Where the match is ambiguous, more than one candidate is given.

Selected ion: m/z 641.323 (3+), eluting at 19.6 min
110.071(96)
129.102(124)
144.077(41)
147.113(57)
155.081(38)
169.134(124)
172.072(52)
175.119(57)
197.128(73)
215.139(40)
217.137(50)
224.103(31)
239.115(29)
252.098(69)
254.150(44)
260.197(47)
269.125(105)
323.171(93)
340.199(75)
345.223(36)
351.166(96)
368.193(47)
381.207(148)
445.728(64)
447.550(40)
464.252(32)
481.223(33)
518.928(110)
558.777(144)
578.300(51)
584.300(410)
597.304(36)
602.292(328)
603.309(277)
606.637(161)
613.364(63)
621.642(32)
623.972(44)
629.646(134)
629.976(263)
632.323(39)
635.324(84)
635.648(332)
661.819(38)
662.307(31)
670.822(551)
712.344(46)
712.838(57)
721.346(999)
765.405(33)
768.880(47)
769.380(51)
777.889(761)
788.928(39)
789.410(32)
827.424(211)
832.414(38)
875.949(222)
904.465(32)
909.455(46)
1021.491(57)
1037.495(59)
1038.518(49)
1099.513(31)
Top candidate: NGPVLTHSPEEMRELGR (prob. 0.99)
Formula: C80H132N26O27S
Theoretical neutral mass: 1920.9476 Da
Matched intensity: 77%
Fragment matches: y1 175.119, y3 345.223, y6++ 381.207, y7++ 445.728, y9++ 558.777, y10++ 602.292, y11++ 670.822, y12++ 721.346, y13++ 777.889, y14++ 827.424, y15++ 875.949, y15+++ 584.300, y16++ 904.465, y16+++ 603.309, b2 172.072, b3 269.125, b4 368.193, y9-NH3 1099.513, y11-H2O++ 661.819, y11-NH3++ 662.307, y12-H2O++ 712.344, y12-NH3++ 712.838, y13-H2O++ 768.880, y13-NH3++ 769.380, b3-NH3 252.098, b4-NH3 351.166, b5-NH3 464.252, a2 144.077, a4 340.199, parent-H2O+++ 635.324, parent-NH3+++ 635.648, internal GP 155.081, internal PV-CO 169.134, internal PV 197.128, internal LT 215.139, internal TH 239.115, internal GPV 254.150, H immonium 110.071

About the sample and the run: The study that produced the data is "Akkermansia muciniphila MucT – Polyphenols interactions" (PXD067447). The analysed material came from Akkermansia muciniphila ATCC BAA-835. Sample details: strain: MucT (ATCC BAA-835); material: cells; medium: basal medium; treatment: vehicle control; time: 21 h. The peptides come from proteins digested with trypsin. Setup: Orbitrap Exploris 480, HCD.